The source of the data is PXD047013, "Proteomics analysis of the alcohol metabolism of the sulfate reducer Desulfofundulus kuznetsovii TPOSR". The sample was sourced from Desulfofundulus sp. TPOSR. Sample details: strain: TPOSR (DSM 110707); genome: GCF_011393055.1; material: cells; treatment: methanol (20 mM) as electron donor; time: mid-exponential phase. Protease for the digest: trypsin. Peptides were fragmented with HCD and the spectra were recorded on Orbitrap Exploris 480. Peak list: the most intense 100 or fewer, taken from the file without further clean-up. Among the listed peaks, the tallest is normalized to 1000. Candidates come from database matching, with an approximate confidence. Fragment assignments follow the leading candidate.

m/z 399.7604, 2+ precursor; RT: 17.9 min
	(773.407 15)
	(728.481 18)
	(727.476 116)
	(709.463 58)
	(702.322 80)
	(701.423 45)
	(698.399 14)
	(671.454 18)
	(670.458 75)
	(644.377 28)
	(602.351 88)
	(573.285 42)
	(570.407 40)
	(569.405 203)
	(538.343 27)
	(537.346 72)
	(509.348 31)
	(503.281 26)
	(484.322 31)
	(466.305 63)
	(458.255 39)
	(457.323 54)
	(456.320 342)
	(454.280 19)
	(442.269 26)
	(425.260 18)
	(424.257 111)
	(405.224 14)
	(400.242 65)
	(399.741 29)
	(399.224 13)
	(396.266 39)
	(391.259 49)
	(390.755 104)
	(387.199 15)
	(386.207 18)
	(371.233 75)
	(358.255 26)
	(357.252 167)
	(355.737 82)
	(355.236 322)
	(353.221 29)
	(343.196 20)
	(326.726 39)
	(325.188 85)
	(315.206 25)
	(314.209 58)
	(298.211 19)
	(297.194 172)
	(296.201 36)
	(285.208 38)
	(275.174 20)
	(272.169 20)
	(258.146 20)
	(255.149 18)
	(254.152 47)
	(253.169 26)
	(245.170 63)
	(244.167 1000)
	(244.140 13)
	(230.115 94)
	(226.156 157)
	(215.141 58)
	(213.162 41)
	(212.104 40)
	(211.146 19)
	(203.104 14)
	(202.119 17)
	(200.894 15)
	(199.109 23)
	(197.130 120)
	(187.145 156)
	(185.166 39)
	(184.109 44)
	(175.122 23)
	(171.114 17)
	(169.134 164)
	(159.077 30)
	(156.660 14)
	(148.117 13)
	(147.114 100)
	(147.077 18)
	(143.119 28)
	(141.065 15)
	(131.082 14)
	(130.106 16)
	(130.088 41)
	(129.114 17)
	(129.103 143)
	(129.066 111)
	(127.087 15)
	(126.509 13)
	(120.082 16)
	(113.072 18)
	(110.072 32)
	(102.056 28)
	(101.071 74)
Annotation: 101.071: a2, 129.066: b2, 129.103: y1-H2O, 130.088: y1-NH3, 130.106: y1-H2O 13C, 131.082: int(GT-CO), 141.065: int(GT-H2O), 147.114: y1, 148.117: y1 13C, 159.077: int(GT), 185.166: int(IV-CO), 187.145: int(TI-CO), 197.130: int(TI-H2O), 202.119: a3, 211.146: int(IP), 212.104: b3-H2O, 213.162: int(IV), 215.141: int(TI), 226.156: y2-H2O, 230.115: b3, 244.167: y2, 245.170: y2 13C, 285.208: y5²⁺, 296.201: int(TIV-H2O), 314.209: int(TIV), 315.206: a4, 325.188: b4-H2O, 326.726: y6-H2O²⁺, 343.196: b4, 355.236: y7-H2O²⁺, 355.737: y7-H2O²⁺ 13C, 357.252: y3, 358.255: y3 13C, 371.233: int(GTIV), 390.755: p-H2O²⁺, 391.259: p-H2O²⁺ 13C, 424.257: b5-H2O, 425.260: b5-H2O 13C, 442.269: b5, 456.320: y4, 457.323: y4 13C, 537.346: b6-H2O, 569.405: y5, 570.407: y5 13C, 670.458: y6, 709.463: y7-H2O, 727.476: y7, 728.481: y7 13C
Ranking:
1. AGTIVIPK, 99%
Modifications: none; Molecular formula: C37H67N9O10; Theoretical neutral mass: 797.5011 Da; Precursor error: +6.5 ppm; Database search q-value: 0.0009; Observed mass: 797.506 Da